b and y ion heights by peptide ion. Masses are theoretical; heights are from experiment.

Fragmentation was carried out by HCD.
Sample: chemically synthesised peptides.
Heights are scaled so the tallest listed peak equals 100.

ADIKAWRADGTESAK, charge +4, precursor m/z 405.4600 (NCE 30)
147.113	92	y1
187.071	14	b2
218.150	24	y2
305.182	49	y3
421.238	8	b7 2+
428.250	25	b4
434.225	22	y4
440.562	15	y12 3+
478.256	14	y13 3+
499.287	7	b5
516.599	30	y14 3+
542.780	17	b10 2+
560.773	9	y10 2+
592.294	14	y6
596.291	100	y11 2+
660.339	63	y12 2+

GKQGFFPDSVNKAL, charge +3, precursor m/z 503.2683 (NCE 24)
132.102	8	y1
186.124	10	b2
203.139	3	y2
259.640	1	b5 2+
272.676	2	y5 2+
314.182	5	b3
316.192	3	y6 2+
331.234	4	y3
333.174	5	b6 2+
371.204	2	b4
381.700	6	b7 2+
422.232	100	y8 2+
439.214	4	b8 2+
445.277	20	y4
482.730	2	b9 2+
495.766	11	y9 2+
518.272	14	b5
532.264	1	b10 2+
544.345	8	y5
569.301	1	y10 2+
589.285	1	b11 2+
631.377	19	y6
653.333	3	b12 2+
661.841	2	y12 2+
665.341	36	b6
688.852	8	b13 2+
746.404	14	y7
843.457	20	y8
877.420	3	b8
964.452	2	b9
990.525	1	y9
1063.521	1	b10
1177.564	1	b11
1194.615	1	y11

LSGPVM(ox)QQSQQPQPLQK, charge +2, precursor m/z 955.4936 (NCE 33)
147.113	5	y1
201.123	1	b2
258.145	15	b3
275.171	16	y2
355.198	1	b4
388.255	4	y3
454.266	5	b5
485.308	100	y4
601.301	5	b6
613.367	2	y5
710.420	65	y6
728.864	2	y12 2+
729.360	5	b7
826.925	4	y14 2+
838.478	3	y7
855.436	5	y15 2+
857.419	4	b8
944.451	3	b9
966.537	4	y8
1053.569	18	y9
1072.509	2	b10
1181.627	8	y10
1200.568	5	b11
1309.686	6	y11
1425.679	2	b13
1456.721	3	y12

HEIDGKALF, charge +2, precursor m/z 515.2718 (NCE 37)
166.086	24	y1
267.109	100	b2
279.170	22	y2
340.672	6	b6 2+
376.190	46	b7 2+
380.193	23	b3
432.732	15	b8 2+
478.302	3	y4
495.220	29	b4
535.324	5	y5
552.241	22	b5
650.351	5	y6
680.336	32	b6
751.373	15	b7
763.435	5	y7
864.457	2	b8
892.477	3	y8

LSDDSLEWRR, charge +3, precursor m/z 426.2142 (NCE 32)
175.119	16	y1
201.123	6	b2
259.153	9	y3 2+
316.150	1	b3
323.675	1	y4 2+
331.220	1	y2
380.217	2	y5 2+
423.733	52	y6 2+
431.177	1	b4
481.246	40	y7 2+
517.299	4	y3
518.209	1	b5
538.760	29	y8 2+
582.276	100	y9 2+
646.342	2	y4
846.458	1	y6